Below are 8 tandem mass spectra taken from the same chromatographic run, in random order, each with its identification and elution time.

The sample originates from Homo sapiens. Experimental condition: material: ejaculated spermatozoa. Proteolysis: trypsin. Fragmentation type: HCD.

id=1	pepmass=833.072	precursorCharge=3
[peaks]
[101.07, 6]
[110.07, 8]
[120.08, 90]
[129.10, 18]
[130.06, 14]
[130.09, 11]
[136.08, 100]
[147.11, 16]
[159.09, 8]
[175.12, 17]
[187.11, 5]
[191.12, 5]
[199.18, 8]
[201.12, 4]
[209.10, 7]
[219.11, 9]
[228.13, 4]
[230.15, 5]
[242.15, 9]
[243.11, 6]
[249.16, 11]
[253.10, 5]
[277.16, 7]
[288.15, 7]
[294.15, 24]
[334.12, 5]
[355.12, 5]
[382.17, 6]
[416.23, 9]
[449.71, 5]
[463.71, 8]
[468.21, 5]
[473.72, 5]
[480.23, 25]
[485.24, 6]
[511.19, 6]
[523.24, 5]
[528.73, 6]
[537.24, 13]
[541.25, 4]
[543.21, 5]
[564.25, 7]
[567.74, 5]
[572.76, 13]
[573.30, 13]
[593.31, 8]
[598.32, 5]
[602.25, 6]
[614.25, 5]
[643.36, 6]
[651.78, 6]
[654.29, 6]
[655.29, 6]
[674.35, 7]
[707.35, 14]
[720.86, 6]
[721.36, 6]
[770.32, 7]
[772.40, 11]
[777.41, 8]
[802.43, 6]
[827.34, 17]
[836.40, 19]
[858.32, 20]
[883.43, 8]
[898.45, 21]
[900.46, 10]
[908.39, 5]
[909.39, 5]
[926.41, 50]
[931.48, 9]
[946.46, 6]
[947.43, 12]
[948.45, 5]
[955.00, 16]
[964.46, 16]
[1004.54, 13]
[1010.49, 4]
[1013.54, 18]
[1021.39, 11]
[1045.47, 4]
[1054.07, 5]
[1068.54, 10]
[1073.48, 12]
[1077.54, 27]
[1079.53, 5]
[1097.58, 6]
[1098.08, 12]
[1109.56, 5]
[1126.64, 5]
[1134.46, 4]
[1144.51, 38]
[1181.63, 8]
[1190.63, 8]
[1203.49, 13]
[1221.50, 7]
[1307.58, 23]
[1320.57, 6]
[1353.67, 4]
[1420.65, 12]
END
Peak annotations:
147.11,y1 +K
294.15,y2 +M[+15.9949]
480.23,y3 +W
593.31,y4 +L
707.35,y5 +N
836.40,y6 +E
964.46,y7 +Q
1077.54,y8 +I
1190.63,y9 +I
209.10,b2 +AH
541.25,b5 +GQF
655.29,b6 +N
770.32,b7 +D
827.34,b8 +G
926.41,b9 +V
463.71,b9(2+)
1073.48,b10 +F
537.24,b10(2+)
1144.51,b11 +A
572.76,b11(2+)
1307.58,b12 +Y
654.29,b12(2+)
1420.65,b13 +I
129.10,y1-H2O
130.09,y1-NH3
230.15,y2-CH4SO
416.23,y3-CH4SO
772.40,y6-CH4SO
900.46,y7-CH4SO
947.43,y7-NH3
473.72,y7-H2O(2+)
1013.54,y8-CH4SO
523.24,b5-H2O
908.39,b9-H2O
909.39,b9-NH3
528.73,b10-NH3(2+)
564.25,b11-NH3(2+)
191.12,FA-CO internal
219.11,FA internal
228.13,NL internal
242.15,IQ internal
249.16,YI-CO internal
277.16,YI internal
334.12,WM[+15.9949] internal
382.17,FAY internal
485.24,IQEN internal
101.07,Imm-Q
110.07,Imm-H
120.08,Imm-F
136.08,Imm-Y
159.09,Imm-W
Top candidate: AHGQFNDGVFAYIIQENLWM[+15.9949]K 99%
Recorded at 73.7 min

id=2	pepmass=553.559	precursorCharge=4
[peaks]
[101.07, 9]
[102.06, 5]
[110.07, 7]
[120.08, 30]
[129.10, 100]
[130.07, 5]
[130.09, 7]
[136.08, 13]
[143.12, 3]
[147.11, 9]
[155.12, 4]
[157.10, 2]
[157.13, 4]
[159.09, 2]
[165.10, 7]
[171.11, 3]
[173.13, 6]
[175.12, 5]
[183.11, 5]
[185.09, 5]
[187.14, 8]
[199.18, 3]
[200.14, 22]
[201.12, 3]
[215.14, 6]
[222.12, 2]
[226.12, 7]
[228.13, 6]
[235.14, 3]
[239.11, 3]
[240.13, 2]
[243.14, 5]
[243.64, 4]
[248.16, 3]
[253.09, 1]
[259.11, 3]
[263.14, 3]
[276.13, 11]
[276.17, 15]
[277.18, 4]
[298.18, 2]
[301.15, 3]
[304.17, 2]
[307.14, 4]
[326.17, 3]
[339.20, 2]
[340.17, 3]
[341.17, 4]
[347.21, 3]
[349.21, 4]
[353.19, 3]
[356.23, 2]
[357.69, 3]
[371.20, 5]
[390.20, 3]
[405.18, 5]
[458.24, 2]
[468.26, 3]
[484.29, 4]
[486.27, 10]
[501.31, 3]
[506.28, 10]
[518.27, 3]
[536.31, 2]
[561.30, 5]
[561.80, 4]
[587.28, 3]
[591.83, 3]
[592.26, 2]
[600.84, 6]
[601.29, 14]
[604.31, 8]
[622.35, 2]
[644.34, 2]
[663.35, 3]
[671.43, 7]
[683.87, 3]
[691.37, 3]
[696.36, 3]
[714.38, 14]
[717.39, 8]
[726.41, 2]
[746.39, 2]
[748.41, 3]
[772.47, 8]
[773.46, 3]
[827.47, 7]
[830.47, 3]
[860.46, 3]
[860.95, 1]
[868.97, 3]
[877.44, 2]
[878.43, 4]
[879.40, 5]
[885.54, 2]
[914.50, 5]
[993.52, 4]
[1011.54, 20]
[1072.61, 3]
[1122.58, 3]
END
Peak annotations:
147.11,y1 +K
248.16,y2 +T
349.21,y3 +T
486.27,y4 +H
243.64,y4(2+)
601.29,y5 +N[+0.9840]
301.15,y5(2+)
714.38,y6 +L
357.69,y6(2+)
827.47,y7 +L
914.50,y8 +S
1011.54,y9 +P
506.28,y9(2+)
691.37,y12(2+) +NKQ
868.97,y15(2+) +ELL
622.35,y16(3+) +Q
200.14,b2 +AK
347.21,b3 +F
604.31,b5 +QE
717.39,b6 +L
830.47,b7 +L
1072.61,b9 +NK
600.84,b10(2+) +Q
129.10,y1-H2O
130.09,y1-NH3
468.26,y4-H2O
696.36,y6-H2O
993.52,y9-H2O
1122.58,y10-NH3
561.30,y10-H2O(2+)
561.80,y10-NH3(2+)
860.46,y15-NH3(2+)
183.11,b2-NH3
165.10,b3-H2O(2+)
458.24,b4-NH3
587.28,b5-NH3
591.83,b10-H2O(2+)
683.87,b12-H2O(2+)
157.10,PS-CO internal
173.13,SL-CO internal
185.09,PS internal
201.12,SL internal
226.12,QP internal
228.13,LN internal
239.11,HT internal
243.14,NK internal
253.09,N[+0.9840]H internal
276.13,FQ internal
298.18,PSL internal
356.23,LNK internal
371.20,NKQ internal
405.18,FQE internal
484.29,LNKQ internal
101.07,Imm-Q
102.06,Imm-E
110.07,Imm-H
120.08,Imm-F
Top candidate: AKFQELLNKQPSLLN[+0.9840]HTTK 99%
Recorded at 51.9 min

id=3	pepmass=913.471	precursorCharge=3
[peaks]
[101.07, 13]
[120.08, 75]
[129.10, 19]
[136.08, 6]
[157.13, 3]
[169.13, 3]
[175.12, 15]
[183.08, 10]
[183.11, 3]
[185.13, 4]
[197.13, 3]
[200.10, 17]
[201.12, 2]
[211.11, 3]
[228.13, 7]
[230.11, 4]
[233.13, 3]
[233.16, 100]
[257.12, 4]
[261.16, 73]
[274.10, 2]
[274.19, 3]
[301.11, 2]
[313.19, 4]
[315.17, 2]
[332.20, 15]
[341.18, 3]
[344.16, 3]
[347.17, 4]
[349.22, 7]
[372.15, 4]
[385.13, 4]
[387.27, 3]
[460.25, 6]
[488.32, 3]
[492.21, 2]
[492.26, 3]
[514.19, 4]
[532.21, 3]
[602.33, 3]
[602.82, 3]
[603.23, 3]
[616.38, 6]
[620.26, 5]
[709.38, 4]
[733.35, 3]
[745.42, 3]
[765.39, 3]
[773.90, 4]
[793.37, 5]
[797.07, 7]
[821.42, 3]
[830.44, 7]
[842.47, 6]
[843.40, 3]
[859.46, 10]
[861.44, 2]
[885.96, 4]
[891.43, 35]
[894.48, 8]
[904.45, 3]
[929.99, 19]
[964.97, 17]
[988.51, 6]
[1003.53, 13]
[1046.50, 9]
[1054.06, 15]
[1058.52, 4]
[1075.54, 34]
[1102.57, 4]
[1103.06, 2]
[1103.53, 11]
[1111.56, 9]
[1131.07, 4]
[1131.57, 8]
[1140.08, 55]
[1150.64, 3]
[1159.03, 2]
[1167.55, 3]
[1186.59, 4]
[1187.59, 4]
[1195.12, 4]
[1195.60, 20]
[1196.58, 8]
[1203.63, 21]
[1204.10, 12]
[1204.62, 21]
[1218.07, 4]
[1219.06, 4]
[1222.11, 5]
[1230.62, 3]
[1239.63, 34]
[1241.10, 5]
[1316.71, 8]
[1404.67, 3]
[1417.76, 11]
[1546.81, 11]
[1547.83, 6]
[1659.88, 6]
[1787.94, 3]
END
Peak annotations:
175.12,y1 +R
274.19,y2 +V
387.27,y3 +L
488.32,y4 +T
616.38,y5 +Q
745.42,y6 +E
859.46,y7 +N
988.51,y8 +E
1075.54,y9 +S
1203.63,y10 +K
1316.71,y11 +L
1417.76,y12 +T
709.38,y12(2+)
1546.81,y13 +E
773.90,y13(2+)
1659.88,y14 +L
830.44,y14(2+)
1787.94,y15 +Q
894.48,y15(2+)
929.99,y16(2+) +A
1003.53,y17(2+) +F
1054.06,y18(2+) +T
1111.56,y19(2+) +D
1140.08,y20(2+) +G
1204.10,y21(2+) +Q
1239.63,y22(2+) +A
261.16,b2 +FL
332.20,b3 +A
460.25,b4 +Q
733.35,b7 +GDT
1058.52,y9-NH3
1186.59,y10-NH3
765.39,y13-NH3(2+)
885.96,y15-NH3(2+)
1102.57,y19-H2O(2+)
1103.06,y19-NH3(2+)
1131.07,y20-H2O(2+)
1131.57,y20-NH3(2+)
1195.12,y21-H2O(2+)
1195.60,y21-NH3(2+)
1230.62,y22-H2O(2+)
1404.67,b13-H2O
1167.55,b21-H2O(2+)
233.16,a2
157.13,LA-CO internal
185.13,LA internal
200.10,AQ internal
230.11,QT internal
257.12,AQG internal
274.10,GDT internal
301.11,QGD internal
313.19,LAQ internal
347.17,FAQ internal
372.15,NEQ internal
101.07,Imm-Q
120.08,Imm-F
1187.59,y10-NH3+i
Top candidate: FLAQGDTFAQLETLKSENEQTLVR 99%
Recorded at 64.4 min

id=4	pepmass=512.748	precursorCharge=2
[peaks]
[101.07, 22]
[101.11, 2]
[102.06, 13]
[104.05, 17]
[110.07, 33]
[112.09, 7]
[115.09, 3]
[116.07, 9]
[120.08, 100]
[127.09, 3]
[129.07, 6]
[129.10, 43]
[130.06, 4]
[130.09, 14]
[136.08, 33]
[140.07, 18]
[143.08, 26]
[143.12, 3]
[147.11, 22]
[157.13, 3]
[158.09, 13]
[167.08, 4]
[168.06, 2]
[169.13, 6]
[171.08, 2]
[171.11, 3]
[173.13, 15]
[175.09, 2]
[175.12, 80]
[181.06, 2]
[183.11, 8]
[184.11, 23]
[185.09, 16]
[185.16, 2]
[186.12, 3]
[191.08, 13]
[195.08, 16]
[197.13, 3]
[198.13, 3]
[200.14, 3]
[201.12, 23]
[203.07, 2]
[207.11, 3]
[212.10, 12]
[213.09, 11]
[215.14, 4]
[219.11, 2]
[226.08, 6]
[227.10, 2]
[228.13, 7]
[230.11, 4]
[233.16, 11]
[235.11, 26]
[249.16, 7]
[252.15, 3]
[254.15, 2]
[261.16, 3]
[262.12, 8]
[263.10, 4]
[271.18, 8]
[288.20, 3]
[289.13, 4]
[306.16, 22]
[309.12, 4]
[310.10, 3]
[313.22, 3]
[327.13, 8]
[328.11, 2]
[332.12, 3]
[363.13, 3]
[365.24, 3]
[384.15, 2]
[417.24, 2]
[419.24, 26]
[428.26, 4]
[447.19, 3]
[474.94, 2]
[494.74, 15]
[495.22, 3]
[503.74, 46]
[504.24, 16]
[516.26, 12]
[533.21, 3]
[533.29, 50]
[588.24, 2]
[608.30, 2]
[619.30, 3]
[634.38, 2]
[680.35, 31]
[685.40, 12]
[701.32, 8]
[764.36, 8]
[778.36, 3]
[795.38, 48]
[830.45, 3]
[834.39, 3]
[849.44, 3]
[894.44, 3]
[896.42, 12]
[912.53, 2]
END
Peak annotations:
175.12,y1 +R
306.16,y2 +M
419.24,y3 +L
533.29,y4 +N
680.35,y5 +F
795.38,y6 +D
896.42,y7 +T
230.11,b2 +QT
158.09,y1-NH3
289.13,y2-NH3
516.26,y4-NH3
778.36,y6-NH3
212.10,b2-H2O
213.09,b2-NH3
327.13,b3-H2O
328.11,b3-NH3
588.24,b5-H2O
701.32,b6-H2O
101.07,a1
503.74,p-H2O(2+)
504.24,p-NH3(2+)
200.14,NL-CO internal
228.13,NL internal
235.11,DF-CO internal
262.12,FN internal
263.10,DF internal
104.05,Imm-M
112.09,Imm-R-NH3
120.08,Imm-F
Top candidate: QTDFNLMR 99%
Recorded at 43.1 min

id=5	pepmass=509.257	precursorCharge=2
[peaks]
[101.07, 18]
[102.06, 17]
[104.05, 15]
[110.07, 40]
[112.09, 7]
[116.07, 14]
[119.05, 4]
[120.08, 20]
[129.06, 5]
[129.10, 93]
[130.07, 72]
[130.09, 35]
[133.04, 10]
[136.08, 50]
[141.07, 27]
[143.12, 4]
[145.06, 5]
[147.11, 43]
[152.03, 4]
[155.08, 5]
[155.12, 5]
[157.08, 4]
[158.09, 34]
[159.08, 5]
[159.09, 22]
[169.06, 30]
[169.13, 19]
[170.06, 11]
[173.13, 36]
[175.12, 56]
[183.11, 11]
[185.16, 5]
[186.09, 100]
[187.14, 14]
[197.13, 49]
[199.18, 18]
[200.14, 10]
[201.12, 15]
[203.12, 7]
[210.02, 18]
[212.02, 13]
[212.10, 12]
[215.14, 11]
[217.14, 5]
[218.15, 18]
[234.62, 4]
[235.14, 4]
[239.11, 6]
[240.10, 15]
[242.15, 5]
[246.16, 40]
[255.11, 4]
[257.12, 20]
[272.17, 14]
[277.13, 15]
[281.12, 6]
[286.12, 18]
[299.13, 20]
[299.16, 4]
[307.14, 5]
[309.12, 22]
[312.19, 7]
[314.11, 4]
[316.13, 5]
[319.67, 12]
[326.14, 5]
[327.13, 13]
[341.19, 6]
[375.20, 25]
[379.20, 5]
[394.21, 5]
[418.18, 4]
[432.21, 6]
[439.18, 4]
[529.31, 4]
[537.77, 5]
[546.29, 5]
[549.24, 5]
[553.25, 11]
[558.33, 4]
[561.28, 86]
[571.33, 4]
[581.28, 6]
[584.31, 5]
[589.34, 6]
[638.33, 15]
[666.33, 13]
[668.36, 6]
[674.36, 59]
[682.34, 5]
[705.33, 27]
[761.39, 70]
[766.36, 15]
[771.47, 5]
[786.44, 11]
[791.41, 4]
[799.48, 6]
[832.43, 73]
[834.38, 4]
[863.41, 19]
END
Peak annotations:
175.12,y1 +R
246.16,y2 +A
375.20,y3 +E
561.28,y4 +W
674.36,y5 +L
761.39,y6 +S
832.43,y7 +A
186.09,b2 +AN
257.12,b3 +A
169.06,b2-NH3
239.11,b3-H2O
240.10,b3-NH3
326.14,b4-H2O
327.13,b4-NH3
158.09,a2
102.06,Imm-E
112.09,Imm-R-NH3
159.09,Imm-W
Top candidate: ANASLWEAR 90%
Recorded at 34.5 min

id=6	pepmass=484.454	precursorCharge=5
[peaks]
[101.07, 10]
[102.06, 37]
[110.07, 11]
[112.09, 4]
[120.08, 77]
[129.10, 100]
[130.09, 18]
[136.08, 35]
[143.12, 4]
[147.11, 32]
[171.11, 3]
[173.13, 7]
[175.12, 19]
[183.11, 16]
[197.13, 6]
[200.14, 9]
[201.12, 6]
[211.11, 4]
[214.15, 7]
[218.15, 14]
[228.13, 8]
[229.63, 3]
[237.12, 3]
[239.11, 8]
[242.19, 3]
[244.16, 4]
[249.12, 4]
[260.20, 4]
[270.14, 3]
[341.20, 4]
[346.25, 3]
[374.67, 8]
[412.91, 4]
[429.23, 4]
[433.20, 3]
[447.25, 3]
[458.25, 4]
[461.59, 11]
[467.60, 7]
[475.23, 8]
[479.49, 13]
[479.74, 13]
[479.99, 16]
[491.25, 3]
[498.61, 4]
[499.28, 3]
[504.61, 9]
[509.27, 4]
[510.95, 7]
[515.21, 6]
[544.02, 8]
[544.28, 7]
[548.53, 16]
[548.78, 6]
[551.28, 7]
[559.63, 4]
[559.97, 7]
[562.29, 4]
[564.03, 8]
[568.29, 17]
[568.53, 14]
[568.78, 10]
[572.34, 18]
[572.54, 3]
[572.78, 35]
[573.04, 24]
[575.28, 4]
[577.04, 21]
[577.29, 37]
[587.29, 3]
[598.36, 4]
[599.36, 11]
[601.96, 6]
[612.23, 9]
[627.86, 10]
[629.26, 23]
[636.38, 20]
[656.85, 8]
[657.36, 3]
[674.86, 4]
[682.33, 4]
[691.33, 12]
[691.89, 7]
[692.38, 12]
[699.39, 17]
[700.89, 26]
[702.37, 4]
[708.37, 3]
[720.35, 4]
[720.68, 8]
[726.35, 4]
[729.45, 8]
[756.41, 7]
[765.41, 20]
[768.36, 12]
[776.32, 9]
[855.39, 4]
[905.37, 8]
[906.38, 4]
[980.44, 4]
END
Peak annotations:
147.11,y1 +K
218.15,y2 +A
346.25,y3 +K
572.34,y10(2+)
636.38,y11(2+) +Q
700.89,y12(2+) +E
467.60,y12(3+)
765.41,y13(2+) +E
559.63,y14(3+) +F
228.13,b2 +LN
544.28,b13(3+)
587.29,b14(3+) +E
129.10,y1-H2O
130.09,y1-NH3
201.12,y2-NH3
627.86,y11-NH3(2+)
691.89,y12-H2O(2+)
692.38,y12-NH3(2+)
756.41,y13-H2O(2+)
211.11,b2-NH3
200.14,a2
101.07,Imm-Q
102.06,Imm-E
112.09,Imm-R-NH3
120.08,Imm-F
559.97,y14(3+)+i
Top candidate: LNDRNEFEEQAKREEALKAK 99%
Recorded at 29.0 min

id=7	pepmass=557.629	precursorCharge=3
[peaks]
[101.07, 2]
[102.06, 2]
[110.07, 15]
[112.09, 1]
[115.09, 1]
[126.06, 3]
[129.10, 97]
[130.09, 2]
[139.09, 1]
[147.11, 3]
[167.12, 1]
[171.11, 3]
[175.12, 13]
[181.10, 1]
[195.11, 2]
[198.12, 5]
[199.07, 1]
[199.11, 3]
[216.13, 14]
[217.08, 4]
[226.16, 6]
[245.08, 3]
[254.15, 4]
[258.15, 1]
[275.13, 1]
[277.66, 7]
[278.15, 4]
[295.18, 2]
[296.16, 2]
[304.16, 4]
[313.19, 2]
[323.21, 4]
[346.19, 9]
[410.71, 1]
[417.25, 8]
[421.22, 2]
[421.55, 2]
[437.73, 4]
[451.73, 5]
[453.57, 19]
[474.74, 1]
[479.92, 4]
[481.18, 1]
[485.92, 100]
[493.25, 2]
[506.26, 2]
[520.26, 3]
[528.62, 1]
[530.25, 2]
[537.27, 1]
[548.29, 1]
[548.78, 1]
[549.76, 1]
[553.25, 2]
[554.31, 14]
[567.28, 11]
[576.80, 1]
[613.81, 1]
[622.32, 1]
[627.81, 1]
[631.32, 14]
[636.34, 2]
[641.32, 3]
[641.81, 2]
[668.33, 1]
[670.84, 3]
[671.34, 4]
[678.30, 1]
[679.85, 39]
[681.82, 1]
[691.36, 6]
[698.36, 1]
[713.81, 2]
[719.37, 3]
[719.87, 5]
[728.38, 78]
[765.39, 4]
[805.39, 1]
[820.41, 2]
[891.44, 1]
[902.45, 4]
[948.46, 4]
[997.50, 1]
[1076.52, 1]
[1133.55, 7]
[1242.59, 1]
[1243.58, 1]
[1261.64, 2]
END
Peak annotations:
175.12,y1 +R
304.16,y2 +E
417.25,y3 +L
554.31,y4 +H
277.66,y4(2+)
691.36,y5 +H
346.19,y5(2+)
820.41,y6 +E
410.71,y6(2+)
891.44,y7 +A
948.46,y8 +G
474.74,y8(2+)
1076.52,y9 +Q
1133.55,y10 +G
567.28,y10(2+)
1261.64,y11 +K
631.32,y11(2+)
679.85,y12(2+) +P
453.57,y12(3+)
728.38,y13(2+) +P
485.92,y13(3+)
528.62,y14(3+) +K
216.13,b2 +SK
313.19,b3 +P
537.27,y4-NH3
530.25,y9-NH3(2+)
622.32,y11-H2O(2+)
670.84,y12-H2O(2+)
671.34,y12-NH3(2+)
719.37,y13-H2O(2+)
719.87,y13-NH3(2+)
198.12,b2-H2O
199.11,b2-NH3
295.18,b3-H2O
296.16,b3-NH3
167.12,PP-CO internal
195.11,PP internal
226.16,KP internal
275.13,HH internal
323.21,KPP internal
101.07,Imm-Q
102.06,Imm-E
110.07,Imm-H
112.09,Imm-R-NH3
Top candidate: SKPPKGQGAEHHLER 99%
Recorded at 6.4 min

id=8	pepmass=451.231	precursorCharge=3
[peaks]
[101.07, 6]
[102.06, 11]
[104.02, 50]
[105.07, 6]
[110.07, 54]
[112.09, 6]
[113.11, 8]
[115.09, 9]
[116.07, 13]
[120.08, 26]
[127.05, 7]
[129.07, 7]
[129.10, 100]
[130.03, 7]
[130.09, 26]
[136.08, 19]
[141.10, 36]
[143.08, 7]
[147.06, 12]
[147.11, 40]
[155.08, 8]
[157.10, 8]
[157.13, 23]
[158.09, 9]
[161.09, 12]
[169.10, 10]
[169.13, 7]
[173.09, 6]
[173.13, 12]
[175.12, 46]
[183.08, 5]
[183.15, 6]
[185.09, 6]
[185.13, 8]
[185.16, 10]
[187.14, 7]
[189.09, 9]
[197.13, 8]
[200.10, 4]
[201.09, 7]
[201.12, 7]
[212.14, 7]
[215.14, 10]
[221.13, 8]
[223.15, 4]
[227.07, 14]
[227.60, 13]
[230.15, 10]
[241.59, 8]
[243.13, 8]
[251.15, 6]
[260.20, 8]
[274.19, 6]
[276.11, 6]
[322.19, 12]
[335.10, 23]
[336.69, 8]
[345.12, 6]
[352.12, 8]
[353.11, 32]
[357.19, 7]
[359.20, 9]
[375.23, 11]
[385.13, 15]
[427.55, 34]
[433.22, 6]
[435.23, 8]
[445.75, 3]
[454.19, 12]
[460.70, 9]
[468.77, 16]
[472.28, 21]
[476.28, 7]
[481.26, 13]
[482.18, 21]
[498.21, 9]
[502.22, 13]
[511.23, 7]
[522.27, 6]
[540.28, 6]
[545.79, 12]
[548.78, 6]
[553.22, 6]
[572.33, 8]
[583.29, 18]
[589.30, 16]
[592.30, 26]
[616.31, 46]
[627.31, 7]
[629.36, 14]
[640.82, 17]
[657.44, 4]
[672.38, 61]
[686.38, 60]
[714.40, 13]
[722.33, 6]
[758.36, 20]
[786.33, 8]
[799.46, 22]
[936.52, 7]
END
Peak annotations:
147.11,y1 +K
260.20,y2 +L
572.33,y5 +PNT
629.36,y6 +G
686.38,y7 +G
799.46,y8 +L
936.52,y9 +H
468.77,y9(2+)
548.78,y10(2+) +C[+57.0215]
592.30,y11(2+) +S
640.82,y12(2+) +P
427.55,y12(3+)
169.10,b2 +AP
553.22,b5 +SC[+57.0215]H
129.10,y1-H2O
130.09,y1-NH3
583.29,y11-H2O(2+)
141.10,a2
345.12,PSC[+57.0215] internal
385.13,SC[+57.0215]H internal
482.18,PSC[+57.0215]H internal
498.21,SC[+57.0215]HL internal
110.07,Imm-H
Top candidate: APSC[+57.0215]HLGGPNTLK 99%
Recorded at 20.2 min